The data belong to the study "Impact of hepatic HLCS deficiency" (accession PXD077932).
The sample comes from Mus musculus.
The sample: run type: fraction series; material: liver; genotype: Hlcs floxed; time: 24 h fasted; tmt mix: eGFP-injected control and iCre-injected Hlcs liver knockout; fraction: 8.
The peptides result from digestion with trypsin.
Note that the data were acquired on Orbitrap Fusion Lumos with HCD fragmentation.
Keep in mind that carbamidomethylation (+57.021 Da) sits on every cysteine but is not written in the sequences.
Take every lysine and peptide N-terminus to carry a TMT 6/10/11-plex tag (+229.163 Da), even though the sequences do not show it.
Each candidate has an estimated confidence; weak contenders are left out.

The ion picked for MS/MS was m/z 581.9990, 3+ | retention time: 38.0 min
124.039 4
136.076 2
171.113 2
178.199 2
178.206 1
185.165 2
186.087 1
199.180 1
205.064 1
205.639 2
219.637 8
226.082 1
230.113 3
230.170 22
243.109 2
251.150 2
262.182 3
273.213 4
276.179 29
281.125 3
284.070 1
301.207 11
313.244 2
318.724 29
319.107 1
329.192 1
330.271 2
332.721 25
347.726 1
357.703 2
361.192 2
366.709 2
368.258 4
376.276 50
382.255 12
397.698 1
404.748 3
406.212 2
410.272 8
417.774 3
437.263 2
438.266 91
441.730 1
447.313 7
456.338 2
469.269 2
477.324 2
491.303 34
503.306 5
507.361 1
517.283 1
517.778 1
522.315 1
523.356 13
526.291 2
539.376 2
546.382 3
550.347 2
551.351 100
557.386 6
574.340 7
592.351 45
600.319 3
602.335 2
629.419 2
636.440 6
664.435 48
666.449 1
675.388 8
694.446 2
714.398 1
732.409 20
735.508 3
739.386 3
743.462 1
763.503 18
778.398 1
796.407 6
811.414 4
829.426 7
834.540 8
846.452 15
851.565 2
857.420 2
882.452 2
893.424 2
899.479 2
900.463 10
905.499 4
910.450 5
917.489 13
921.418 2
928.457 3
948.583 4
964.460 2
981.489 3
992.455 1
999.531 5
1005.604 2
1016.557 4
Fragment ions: 171.113 is int VA; 186.087 is int AN; 205.064 is int GM(+15.99); 219.637 is b2 2+; 230.170 is cleaved tag; 243.109 is int ANG; 251.150 is int HL; 273.213 is a1; 276.179 is b3 2+; 301.207 is b1; 319.107 is int NGM(+15.99); 332.721 is b4 2+; 361.192 is y4-H2O 2+; 376.276 is y1; 382.255 is b5 2+; 410.272 is a2; 417.774 is b6 2+; 438.266 is b2; 491.303 is y2; 503.306 is b8 2+; 523.356 is a3; 551.351 is b3; 574.340 is y3-H2O; 592.351 is y3; 636.440 is a4; 664.435 is b4; 675.388 is y4-CH4SO; 732.409 is y5-CH4SO; 735.508 is a5; 739.386 is y4; 763.503 is b5; 778.398 is y5-H2O; 796.407 is y5; 834.540 is b6; 846.452 is y6-CH4SO; 893.424 is y6-NH3; 910.450 is y6; 917.489 is y7-CH4SO; 948.583 is b7; 964.460 is y7-NH3; 981.489 is y7; 1005.604 is b8; 1016.557 is y8-CH4SO
Assignment: AHLIVANGM(+15.99)TDK [99%]
Modifications: oxidation on M9
Molecular formula: C70[13C]8H132N18[15N]2O22S
Calculated monoisotopic mass: 1742.9755 Da
Precursor mass error: -0.2 ppm
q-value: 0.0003
From protein: Very long chain fatty acid elongase 2 (Elovl2, Q9JLJ4)
Species: Mus musculus
Measured neutral mass: 1742.975 Da
Order not shown by the fragments: none